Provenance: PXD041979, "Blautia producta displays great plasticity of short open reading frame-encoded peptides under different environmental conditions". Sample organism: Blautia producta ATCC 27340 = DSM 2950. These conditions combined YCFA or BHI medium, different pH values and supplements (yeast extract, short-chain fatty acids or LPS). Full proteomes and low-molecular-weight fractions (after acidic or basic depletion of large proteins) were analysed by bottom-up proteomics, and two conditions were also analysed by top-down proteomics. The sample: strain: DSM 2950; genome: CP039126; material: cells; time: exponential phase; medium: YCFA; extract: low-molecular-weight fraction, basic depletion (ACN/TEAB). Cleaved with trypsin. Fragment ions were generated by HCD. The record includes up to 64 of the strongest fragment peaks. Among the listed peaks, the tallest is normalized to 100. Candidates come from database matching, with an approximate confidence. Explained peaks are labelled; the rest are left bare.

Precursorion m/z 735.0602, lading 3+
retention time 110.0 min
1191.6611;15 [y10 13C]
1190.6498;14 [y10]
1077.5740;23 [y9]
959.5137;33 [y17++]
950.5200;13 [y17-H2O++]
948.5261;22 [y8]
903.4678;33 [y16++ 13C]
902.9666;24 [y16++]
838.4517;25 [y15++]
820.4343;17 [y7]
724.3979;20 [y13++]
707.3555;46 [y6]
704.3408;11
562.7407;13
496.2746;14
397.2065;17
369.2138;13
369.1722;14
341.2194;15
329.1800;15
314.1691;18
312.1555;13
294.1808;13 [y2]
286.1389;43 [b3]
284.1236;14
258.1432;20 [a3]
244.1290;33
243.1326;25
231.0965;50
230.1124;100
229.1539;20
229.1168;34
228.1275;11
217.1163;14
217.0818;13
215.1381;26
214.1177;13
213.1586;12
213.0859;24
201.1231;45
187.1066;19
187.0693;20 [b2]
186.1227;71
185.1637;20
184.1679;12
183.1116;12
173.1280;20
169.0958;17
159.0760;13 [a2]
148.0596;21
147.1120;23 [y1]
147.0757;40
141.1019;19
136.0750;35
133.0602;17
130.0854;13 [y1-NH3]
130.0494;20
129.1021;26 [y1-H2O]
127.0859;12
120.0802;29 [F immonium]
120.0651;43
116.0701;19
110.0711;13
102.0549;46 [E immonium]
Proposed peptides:
1. ADVIEVEGTVLEKLPNAMFK	almost certain
Mods: none
Chemical formula: C99H163N23O31S
Theoretical neutral mass: 2202.1606 Da
Matched intensity: 35%
Cleavages seen: 12 of 19
Taxon: Blautia producta